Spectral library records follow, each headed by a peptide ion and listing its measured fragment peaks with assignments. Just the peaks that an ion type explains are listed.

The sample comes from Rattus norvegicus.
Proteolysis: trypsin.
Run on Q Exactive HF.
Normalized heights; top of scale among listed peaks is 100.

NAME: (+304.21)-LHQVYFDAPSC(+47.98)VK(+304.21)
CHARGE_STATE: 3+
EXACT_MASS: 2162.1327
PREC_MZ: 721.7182
	mass: 110.071; int: 5; ion: imm(H)
	mass: 120.081; int: 3; ion: imm(F)
	mass: 136.076; int: 6; ion: imm(Y)
	mass: 157.097; int: 1; ion: internal PS-CO
	mass: 185.092; int: 2; ion: internal PS
	mass: 200.139; int: 2; ion: internal QV-CO
	mass: 228.134; int: 7; ion: internal QV
	mass: 235.144; int: 1; ion: internal VY-CO
	mass: 263.103; int: 1; ion: internal FD
	mass: 263.139; int: 1; ion: internal VY
	mass: 266.125; int: 1; ion: internal HQ
	mass: 305.215; int: 5; ion: cleaved tag
	mass: 336.086; int: 6; ion: internal PSC(+47.98)
	mass: 390.303; int: 2; ion: a(1)
	mass: 418.299; int: 10; ion: b(1)
	mass: 426.166; int: 4; ion: internal YFD
	mass: 451.320; int: 100; ion: y(1)
	mass: 464.765; int: 1; ion: b(5)-NH3++
	mass: 527.363; int: 4; ion: a(2)
	mass: 550.389; int: 41; ion: y(2)
	mass: 555.358; int: 34; ion: b(2)
	mass: 655.421; int: 12; ion: a(3)
	mass: 683.416; int: 97; ion: b(3)
	mass: 701.383; int: 4; ion: y(3)
	mass: 754.490; int: 16; ion: a(4)
	mass: 765.456; int: 1; ion: b(4)-NH3
	mass: 782.485; int: 59; ion: b(4)
	mass: 788.417; int: 2; ion: y(4)
	mass: 885.467; int: 4; ion: y(5)
	mass: 917.553; int: 10; ion: a(5)
	mass: 945.548; int: 23; ion: b(5)
	mass: 956.505; int: 1; ion: y(6)
	mass: 1064.622; int: 2; ion: a(6)
	mass: 1092.616; int: 4; ion: b(6)
	mass: 1190.616; int: 4; ion: b(7)-NH3
	mass: 1207.644; int: 43; ion: b(7)
	mass: 1278.681; int: 11; ion: b(8)
	mass: 1375.731; int: 2; ion: b(9)
	mass: 1444.754; int: 1; ion: b(10)-H2O
	mass: 1462.766; int: 2; ion: b(10)
Confidence: highly likely

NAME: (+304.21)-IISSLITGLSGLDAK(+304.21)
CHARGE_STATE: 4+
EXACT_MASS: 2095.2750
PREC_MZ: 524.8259
	mass: 141.066; int: 2; ion: internal TG-H2O
	mass: 143.118; int: 14; ion: internal GL-CO
	mass: 145.061; int: 2; ion: internal SG
	mass: 159.076; int: 20; ion: internal TG
	mass: 171.113; int: 6; ion: internal GL
	mass: 173.128; int: 4; ion: internal IS-CO
	mass: 183.113; int: 2; ion: internal IS-H2O
	mass: 187.071; int: 5; ion: internal DA
	mass: 187.144; int: 1; ion: internal IT-CO
	mass: 197.128; int: 3; ion: internal IT-H2O
	mass: 201.123; int: 6; ion: internal IS
	mass: 215.139; int: 5; ion: internal IT
	mass: 229.118; int: 4; ion: internal LD
	mass: 240.134; int: 5; ion: internal GLS-H2O
	mass: 254.150; int: 6; ion: internal ITG-H2O
	mass: 258.145; int: 9; ion: internal GLS
	mass: 272.161; int: 8; ion: internal ITG
	mass: 286.140; int: 4; ion: internal GLD
	mass: 305.214; int: 9; ion: cleaved tag
	mass: 315.166; int: 2; ion: internal GLSG
	mass: 359.193; int: 3; ion: internal TGLS
	mass: 373.172; int: 6; ion: internal SGLD
	mass: 390.304; int: 7; ion: a(1)
	mass: 418.299; int: 45; ion: b(1)
	mass: 451.320; int: 100; ion: y(1)
	mass: 522.357; int: 58; ion: y(2)
	mass: 531.383; int: 22; ion: b(2)
	mass: 600.404; int: 18; ion: b(3)-H2O
	mass: 618.415; int: 16; ion: b(3)
	mass: 619.374; int: 9; ion: y(3)-H2O
	mass: 637.384; int: 59; ion: y(3)
	mass: 677.451; int: 4; ion: a(4)
	mass: 687.436; int: 59; ion: b(4)-H2O
	mass: 705.447; int: 67; ion: b(4)
	mass: 750.468; int: 6; ion: y(4)
	mass: 789.479; int: 2; ion: y(5)-H2O
	mass: 790.535; int: 9; ion: a(5)
	mass: 800.520; int: 31; ion: b(5)-H2O
	mass: 807.489; int: 14; ion: y(5)
	mass: 818.531; int: 78; ion: b(5)
	mass: 876.506; int: 3; ion: y(6)-H2O
	mass: 894.521; int: 14; ion: y(6)
	mass: 931.615; int: 20; ion: b(6)
	mass: 1014.652; int: 9; ion: b(7)-H2O
	mass: 1032.662; int: 11; ion: b(7)
	mass: 1071.673; int: 15; ion: b(8)-H2O
	mass: 1089.684; int: 5; ion: b(8)
	mass: 1328.809; int: 1; ion: b(11)-H2O
Confidence: almost certain

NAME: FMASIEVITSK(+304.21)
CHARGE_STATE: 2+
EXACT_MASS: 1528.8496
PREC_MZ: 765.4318
	mass: 120.081; int: 30; ion: imm(F)
	mass: 159.076; int: 5; ion: internal AS
	mass: 173.128; int: 7; ion: internal SI-CO
	mass: 201.123; int: 10; ion: internal SI
	mass: 215.139; int: 4; ion: internal IT
	mass: 229.118; int: 5; ion: internal EV
	mass: 243.134; int: 7; ion: internal IE
	mass: 251.121; int: 37; ion: a(2)
	mass: 272.106; int: 8; ion: internal MAS-H2O
	mass: 279.116; int: 31; ion: b(2)
	mass: 290.117; int: 4; ion: internal MAS
	mass: 305.214; int: 17; ion: cleaved tag
	mass: 312.155; int: 4; ion: internal SIE-H2O
	mass: 330.166; int: 11; ion: internal SIE
	mass: 342.202; int: 4; ion: internal IEV
	mass: 350.153; int: 14; ion: b(3)
	mass: 401.200; int: 8; ion: internal ASIE
	mass: 419.175; int: 22; ion: b(4)-H2O
	mass: 429.234; int: 5; ion: internal SIEV
	mass: 437.185; int: 9; ion: b(4)
	mass: 451.320; int: 64; ion: y(1)
	mass: 532.258; int: 4; ion: b(5)-H2O
	mass: 538.352; int: 54; ion: y(2)
	mass: 621.388; int: 3; ion: y(3)-H2O
	mass: 639.400; int: 100; ion: y(3)
	mass: 661.301; int: 5; ion: b(6)-H2O
	mass: 679.312; int: 6; ion: b(6)
	mass: 734.474; int: 4; ion: y(4)-H2O
	mass: 752.484; int: 84; ion: y(4)
	mass: 851.552; int: 35; ion: y(5)
	mass: 962.586; int: 8; ion: y(6)-H2O
	mass: 980.595; int: 40; ion: y(6)
	mass: 1093.681; int: 8; ion: y(7)
	mass: 1180.711; int: 5; ion: y(8)
	mass: 1251.745; int: 3; ion: y(9)
Confidence: almost certain

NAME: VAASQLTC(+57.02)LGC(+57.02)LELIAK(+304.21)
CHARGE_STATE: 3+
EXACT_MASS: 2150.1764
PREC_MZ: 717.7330
	mass: 143.118; int: 4; ion: a(2)
	mass: 157.134; int: 2; ion: internal IA-CO
	mass: 171.113; int: 7; ion: b(2)
	mass: 185.128; int: 2; ion: internal IA
	mass: 197.128; int: 2; ion: internal LT-H2O
	mass: 199.180; int: 5; ion: internal LI-CO
	mass: 215.139; int: 3; ion: internal LT
	mass: 216.098; int: 2; ion: internal SQ
	mass: 218.059; int: 3; ion: internal GC(+57.02)
	mass: 227.175; int: 2; ion: internal LI
	mass: 242.150; int: 4; ion: b(3)
	mass: 243.134; int: 9; ion: internal LE
	mass: 246.127; int: 3; ion: internal C(+57.02)L-CO
	mass: 274.122; int: 3; ion: internal C(+57.02)L
	mass: 305.215; int: 4; ion: cleaved tag
	mass: 311.172; int: 2; ion: b(4)-H2O
	mass: 329.182; int: 3; ion: b(4)
	mass: 331.143; int: 5; ion: internal C(+57.02)LG
	mass: 356.218; int: 2; ion: internal LEL
	mass: 358.173; int: 1; ion: internal AASQ
	mass: 375.170; int: 2; ion: internal LTC(+57.02)
	mass: 400.219; int: 1; ion: internal ASQL
	mass: 403.165; int: 3; ion: internal C(+57.02)LE
	mass: 432.191; int: 2; ion: internal TC(+57.02)LG
	mass: 439.230; int: 1; ion: b(5)-H2O
	mass: 451.320; int: 46; ion: y(1)
	mass: 457.241; int: 4; ion: b(5)
	mass: 460.186; int: 3; ion: internal GC(+57.02)LE
	mass: 491.174; int: 1; ion: internal C(+57.02)LGC(+57.02)
	mass: 522.357; int: 100; ion: y(2)
	mass: 542.330; int: 2; ion: a(6)
	mass: 552.314; int: 2; ion: b(6)-H2O
	mass: 570.325; int: 7; ion: b(6)
	mass: 635.441; int: 41; ion: y(3)
	mass: 653.362; int: 5; ion: b(7)-H2O
	mass: 671.372; int: 4; ion: b(7)
	mass: 748.525; int: 15; ion: y(4)
	mass: 813.392; int: 7; ion: b(8)-H2O
	mass: 831.403; int: 11; ion: b(8)
	mass: 859.557; int: 1; ion: y(5)-H2O
	mass: 877.568; int: 6; ion: y(5)
	mass: 926.475; int: 3; ion: b(9)-H2O
	mass: 944.488; int: 10; ion: b(9)
	mass: 983.506; int: 2; ion: b(10)-H2O
	mass: 990.655; int: 1; ion: y(6)
	mass: 1001.509; int: 11; ion: b(10)
	mass: 1133.544; int: 2; ion: a(11)
	mass: 1143.523; int: 4; ion: b(11)-H2O
	mass: 1161.538; int: 12; ion: b(11)
	mass: 1385.653; int: 1; ion: b(13)-H2O
	mass: 1403.665; int: 3; ion: b(13)
Confidence: almost certain

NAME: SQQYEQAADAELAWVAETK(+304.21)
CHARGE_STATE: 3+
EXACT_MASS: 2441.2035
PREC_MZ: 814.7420
	mass: 136.076; int: 13; ion: imm(Y)
	mass: 143.118; int: 3; ion: internal VA-CO
	mass: 159.092; int: 98; ion: imm(W)
	mass: 171.113; int: 3; ion: internal VA
	mass: 187.071; int: 3; ion: internal AD
	mass: 201.087; int: 8; ion: internal AE
	mass: 216.098; int: 15; ion: b(2)
	mass: 230.129; int: 3; ion: internal AW-CO
	mass: 258.109; int: 6; ion: internal EQ
	mass: 258.124; int: 7; ion: internal AW
	mass: 258.160; int: 11; ion: internal WV-CO
	mass: 264.134; int: 3; ion: internal QY-CO
	mass: 286.155; int: 6; ion: internal WV
	mass: 292.129; int: 3; ion: internal QY
	mass: 305.214; int: 11; ion: cleaved tag
	mass: 314.171; int: 3; ion: internal AEL
	mass: 316.114; int: 5; ion: internal DAE
	mass: 327.130; int: 4; ion: b(3)-NH3
	mass: 344.156; int: 13; ion: b(3)
	mass: 357.193; int: 4; ion: internal AWV
	mass: 421.171; int: 5; ion: internal QYE
	mass: 429.197; int: 3; ion: internal DAEL
	mass: 451.320; int: 58; ion: y(1)
	mass: 507.220; int: 8; ion: b(4)
	mass: 552.368; int: 54; ion: y(2)
	mass: 636.262; int: 7; ion: b(5)
	mass: 663.400; int: 10; ion: y(3)-H2O
	mass: 681.410; int: 41; ion: y(3)
	mass: 734.437; int: 12; ion: y(4)-H2O
	mass: 752.447; int: 100; ion: y(4)
	mass: 764.320; int: 8; ion: b(6)
	mass: 817.346; int: 4; ion: b(7)-H2O
	mass: 833.506; int: 5; ion: y(5)-H2O
	mass: 835.359; int: 14; ion: b(7)
	mass: 851.516; int: 29; ion: y(5)
	mass: 888.384; int: 3; ion: b(8)-H2O
	mass: 906.394; int: 11; ion: b(8)
	mass: 1021.422; int: 15; ion: b(9)
	mass: 1037.595; int: 11; ion: y(6)
	mass: 1074.449; int: 3; ion: b(10)-H2O
	mass: 1075.433; int: 3; ion: b(10)-NH3
	mass: 1092.458; int: 14; ion: b(10)
	mass: 1108.634; int: 5; ion: y(7)
	mass: 1203.492; int: 4; ion: b(11)-H2O
	mass: 1204.478; int: 4; ion: b(11)-NH3
	mass: 1221.502; int: 33; ion: b(11)
	mass: 1334.588; int: 9; ion: b(12)
	mass: 1387.610; int: 3; ion: b(13)-H2O
	mass: 1405.622; int: 11; ion: b(13)
Confidence: almost certain

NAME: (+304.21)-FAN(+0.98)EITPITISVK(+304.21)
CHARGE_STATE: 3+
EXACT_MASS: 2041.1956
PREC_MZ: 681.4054
	mass: 120.081; int: 64; ion: imm(F)
	mass: 173.128; int: 9; ion: internal IS-CO
	mass: 183.149; int: 33; ion: internal PI-CO
	mass: 187.144; int: 12; ion: internal IT-CO
	mass: 197.129; int: 6; ion: internal IT-H2O
	mass: 201.123; int: 5; ion: internal IS
	mass: 211.144; int: 18; ion: internal PI
	mass: 215.139; int: 9; ion: internal IT
	mass: 294.181; int: 34; ion: internal ITP-H2O
	mass: 305.214; int: 13; ion: cleaved tag
	mass: 312.192; int: 18; ion: internal ITP
	mass: 451.320; int: 94; ion: y(1)
	mass: 452.284; int: 8; ion: b(1)
	mass: 523.321; int: 8; ion: b(2)
	mass: 550.389; int: 30; ion: y(2)
	mass: 619.413; int: 5; ion: y(3)-H2O
	mass: 637.420; int: 70; ion: y(3)
	mass: 638.347; int: 28; ion: b(3)
	mass: 739.395; int: 7; ion: a(4)
	mass: 750.505; int: 22; ion: y(4)
	mass: 767.390; int: 87; ion: b(4)
	mass: 851.552; int: 31; ion: y(5)
	mass: 852.480; int: 7; ion: a(5)
	mass: 880.474; int: 49; ion: b(5)
	mass: 953.527; int: 3; ion: a(6)
	mass: 963.511; int: 48; ion: b(6)-H2O
	mass: 981.521; int: 100; ion: b(6)
	mass: 1061.689; int: 10; ion: y(7)
	mass: 1191.656; int: 4; ion: b(8)
	mass: 1274.698; int: 5; ion: b(9)-H2O
Confidence: almost certain